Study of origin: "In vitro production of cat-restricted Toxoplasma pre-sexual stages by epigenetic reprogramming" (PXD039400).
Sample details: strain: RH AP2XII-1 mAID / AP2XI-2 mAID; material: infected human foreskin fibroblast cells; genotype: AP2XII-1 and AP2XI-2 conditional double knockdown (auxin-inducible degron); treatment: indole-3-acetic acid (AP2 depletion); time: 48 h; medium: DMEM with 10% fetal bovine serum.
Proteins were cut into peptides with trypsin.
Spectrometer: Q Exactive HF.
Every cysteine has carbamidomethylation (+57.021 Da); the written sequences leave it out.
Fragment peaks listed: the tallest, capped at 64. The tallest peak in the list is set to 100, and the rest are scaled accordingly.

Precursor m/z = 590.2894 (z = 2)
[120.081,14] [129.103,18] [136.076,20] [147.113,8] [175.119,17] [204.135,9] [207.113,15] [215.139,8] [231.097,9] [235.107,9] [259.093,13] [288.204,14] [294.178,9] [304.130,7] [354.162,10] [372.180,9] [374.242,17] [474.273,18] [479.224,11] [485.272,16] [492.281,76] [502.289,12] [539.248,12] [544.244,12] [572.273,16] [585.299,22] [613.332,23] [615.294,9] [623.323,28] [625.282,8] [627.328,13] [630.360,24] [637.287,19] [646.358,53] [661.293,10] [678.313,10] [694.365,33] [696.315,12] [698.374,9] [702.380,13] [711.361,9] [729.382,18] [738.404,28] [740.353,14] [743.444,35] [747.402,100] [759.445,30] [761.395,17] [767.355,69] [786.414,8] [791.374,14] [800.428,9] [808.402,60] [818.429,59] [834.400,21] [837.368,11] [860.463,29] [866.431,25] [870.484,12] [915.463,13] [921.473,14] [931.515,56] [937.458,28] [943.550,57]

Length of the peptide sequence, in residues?
It contains 10 residues.

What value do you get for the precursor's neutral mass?
The expression (m/z − 1.00728) × 2 evaluates to 1178.564 Da.

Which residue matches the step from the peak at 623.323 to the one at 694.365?
That is a gap of 71.042, so it matches alanine (A) (residue mass 71.037).

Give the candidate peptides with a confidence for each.
EEINAMPTFK
Reliability: confident, 99%
Other contenders: none

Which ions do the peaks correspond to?
m/z 120.081: Imm-F
m/z 129.103: y1-H2O
m/z 147.113: y1
m/z 231.097: a2
m/z 259.093: b2
m/z 294.178: y2
m/z 354.162: b3-H2O
m/z 372.180: b3
m/z 474.273: y4-H2O
m/z 492.281: y4
m/z 539.248: b5-H2O
m/z 623.323: y5
m/z 694.365: y6
m/z 791.374: y7-NH3
m/z 808.402: y7

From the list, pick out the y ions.
y1, y2, y4, y5, y6 and y7.